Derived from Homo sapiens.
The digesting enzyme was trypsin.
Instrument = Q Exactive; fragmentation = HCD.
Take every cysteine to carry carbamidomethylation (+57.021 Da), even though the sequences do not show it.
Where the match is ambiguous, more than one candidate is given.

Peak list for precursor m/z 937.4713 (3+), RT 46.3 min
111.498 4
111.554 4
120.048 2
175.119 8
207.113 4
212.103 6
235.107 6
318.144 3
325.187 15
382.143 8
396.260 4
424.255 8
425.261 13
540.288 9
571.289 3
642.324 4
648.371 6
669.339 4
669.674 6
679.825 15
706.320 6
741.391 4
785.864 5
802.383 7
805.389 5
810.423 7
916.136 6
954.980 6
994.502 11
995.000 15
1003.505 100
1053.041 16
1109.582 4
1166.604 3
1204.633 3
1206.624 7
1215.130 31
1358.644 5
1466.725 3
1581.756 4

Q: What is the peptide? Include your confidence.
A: SFM[Oxidation]PNLVPPKIPDGERVDFDDIHR
Confidence: 0.99
Also possible: nothing close

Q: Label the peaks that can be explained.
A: y1+ +R = 175.119, y3+ +IH = 425.261, y4+ +D = 540.288, y6+ +FD = 802.383, y11+ = 1358.644, y11++ = 679.825, y13++ +PD = 785.864, y16++ +PKI = 954.980, y17++ +P = 1003.505, y18++ +V = 1053.041, y19++ +L = 1109.582, y20++ +N = 1166.604, y21++ +P = 1215.130, y21+++ = 810.423, b2+ +SF = 235.107, b3+ +M[Oxidation] = 382.143, b6+ +PNL = 706.320, b7+ +V = 805.389, y17-H2O++ = 994.502, y17-NH3++ = 995.000, y21-NH3++ = 1206.624, b3-CH4SO+ = 318.144, b6-CH4SO+ = 642.324, b7-CH4SO+ = 741.391, a2+ = 207.113, p-CH4SO+++ = 916.136, int(PN) = 212.103, int(PNL) = 325.187, int(PNLV) = 424.255, int(PPKIPD) = 648.371